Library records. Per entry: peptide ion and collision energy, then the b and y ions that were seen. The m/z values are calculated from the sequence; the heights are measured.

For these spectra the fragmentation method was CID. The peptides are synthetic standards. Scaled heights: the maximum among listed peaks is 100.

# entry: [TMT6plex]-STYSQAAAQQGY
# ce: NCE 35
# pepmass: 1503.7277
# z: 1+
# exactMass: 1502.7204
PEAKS
MZ 581.313 INT 11 b(3)
MZ 668.345 INT 14 b(4)
MZ 796.404 INT 49 b(5)
MZ 836.390 INT 1 y(8)
MZ 867.441 INT 75 b(6)
MZ 923.422 INT 2 y(9)
MZ 938.478 INT 100 b(7)
MZ 1009.515 INT 90 b(8)
MZ 1086.485 INT 1 y(10)
MZ 1137.574 INT 95 b(9)
MZ 1265.632 INT 97 b(10)
MZ 1322.654 INT 38 b(11)

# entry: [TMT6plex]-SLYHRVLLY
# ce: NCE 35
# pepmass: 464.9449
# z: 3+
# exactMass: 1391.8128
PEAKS
MZ 182.081 INT 19 y(1)
MZ 295.165 INT 9 y(2)
MZ 365.708 INT 10 b(4)++
MZ 400.742 INT 6 y(6)++
MZ 408.249 INT 3 y(3)
MZ 430.286 INT 4 b(2)
MZ 443.758 INT 9 b(5)++
MZ 493.293 INT 6 b(6)++
MZ 507.318 INT 2 y(4)
MZ 549.835 INT 81 b(7)++
MZ 593.350 INT 8 b(3)
MZ 606.377 INT 100 b(8)++
MZ 663.419 INT 6 y(5)
MZ 800.478 INT 2 y(6)

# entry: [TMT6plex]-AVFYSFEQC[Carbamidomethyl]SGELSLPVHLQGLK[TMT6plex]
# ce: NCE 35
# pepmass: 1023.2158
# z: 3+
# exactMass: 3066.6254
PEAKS
MZ 301.207 INT 7 b(1)
MZ 376.276 INT 39 y(1)
MZ 400.276 INT 12 b(2)
MZ 462.795 INT 13 y(6)++
MZ 489.360 INT 11 y(2)
MZ 512.329 INT 3 y(7)++
MZ 546.381 INT 24 y(3)
MZ 547.344 INT 24 b(3)
MZ 560.856 INT 47 y(8)++
MZ 617.398 INT 8 y(9)++
MZ 660.914 INT 14 y(10)++
MZ 674.440 INT 34 y(4)
MZ 710.407 INT 24 b(4)
MZ 717.456 INT 18 y(11)++
MZ 781.977 INT 7 y(12)++
MZ 787.524 INT 29 y(5)
MZ 797.440 INT 18 b(5)
MZ 810.488 INT 14 y(13)++
MZ 854.004 INT 9 y(14)++
MZ 924.583 INT 24 y(6)
MZ 934.019 INT 11 y(15)++
MZ 944.508 INT 24 b(6)
MZ 998.048 INT 21 y(16)++
MZ 1062.570 INT 11 y(17)++
MZ 1073.551 INT 21 b(7)
MZ 1120.704 INT 100 y(8)
MZ 1136.104 INT 7 y(18)++
MZ 1141.062 INT 24 b(18)++
MZ 1179.620 INT 14 y(19)++
MZ 1197.604 INT 21 b(19)++
MZ 1201.609 INT 26 b(8)
MZ 1233.788 INT 17 y(9)
MZ 1261.152 INT 21 y(20)++
MZ 1261.633 INT 22 b(20)++
MZ 1290.144 INT 9 b(21)++
MZ 1320.820 INT 12 y(10)
MZ 1334.686 INT 12 y(21)++
MZ 1346.686 INT 28 b(22)++
MZ 1361.640 INT 25 b(9)
MZ 1384.220 INT 14 y(22)++
MZ 1433.904 INT 7 y(11)
MZ 1448.672 INT 13 b(10)
MZ 1505.693 INT 4 b(11)
MZ 1562.947 INT 1 y(12)
MZ 1619.968 INT 1 y(13)
MZ 1634.736 INT 9 b(12)
MZ 1707.000 INT 3 y(14)
MZ 1747.820 INT 7 b(13)
MZ 1834.852 INT 4 b(14)
MZ 1947.936 INT 4 b(15)

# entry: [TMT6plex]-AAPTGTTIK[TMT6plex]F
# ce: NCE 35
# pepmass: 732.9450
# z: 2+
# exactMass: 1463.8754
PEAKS
MZ 301.207 INT 31 b(1)
MZ 372.244 INT 41 b(2)
MZ 469.297 INT 2 b(3)
MZ 498.800 INT 1 y(7)++
MZ 523.344 INT 27 y(2)
MZ 547.326 INT 2 y(8)++
MZ 570.345 INT 4 b(4)
MZ 582.845 INT 4 y(9)++
MZ 627.366 INT 5 b(5)
MZ 636.428 INT 23 y(3)
MZ 650.405 INT 62 b(9)++
MZ 737.476 INT 5 y(4)
MZ 829.462 INT 8 b(7)
MZ 838.524 INT 4 y(5)
MZ 895.545 INT 13 y(6)
MZ 942.546 INT 11 b(8)
MZ 996.593 INT 7 y(7)
MZ 1093.646 INT 100 y(8)
MZ 1164.683 INT 26 y(9)

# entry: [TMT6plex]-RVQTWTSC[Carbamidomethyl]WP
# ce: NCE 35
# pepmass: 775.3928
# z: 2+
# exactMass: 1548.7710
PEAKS
MZ 302.150 INT 2 y(2)
MZ 386.271 INT 2 b(1)
MZ 485.340 INT 4 b(2)
MZ 501.290 INT 3 b(6)++
MZ 544.806 INT 3 b(7)++
MZ 549.213 INT 1 y(4)
MZ 613.398 INT 4 b(3)
MZ 624.821 INT 64 b(8)++
MZ 650.260 INT 10 y(5)
MZ 714.446 INT 3 b(4)
MZ 717.861 INT 100 b(9)++
MZ 900.525 INT 6 b(5)
MZ 1001.573 INT 5 b(6)
MZ 1088.605 INT 4 b(7)
MZ 1248.636 INT 11 b(8)
MZ 1434.715 INT 5 b(9)

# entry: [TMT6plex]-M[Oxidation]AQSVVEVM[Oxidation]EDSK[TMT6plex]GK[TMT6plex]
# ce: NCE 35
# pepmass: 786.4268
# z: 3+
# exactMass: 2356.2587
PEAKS
MZ 376.276 INT 13 y(1)
MZ 433.297 INT 13 y(2)
MZ 439.297 INT 100 y(4)++
MZ 496.811 INT 13 y(5)++
MZ 684.384 INT 13 y(8)++
MZ 762.402 INT 13 b(5)
MZ 891.490 INT 7 y(12)++
MZ 955.519 INT 7 y(13)++
MZ 990.513 INT 13 b(7)
MZ 991.037 INT 7 y(14)++
MZ 991.502 INT 20 b(14)++
MZ 992.614 INT 7 y(5)
MZ 1480.686 INT 13 b(11)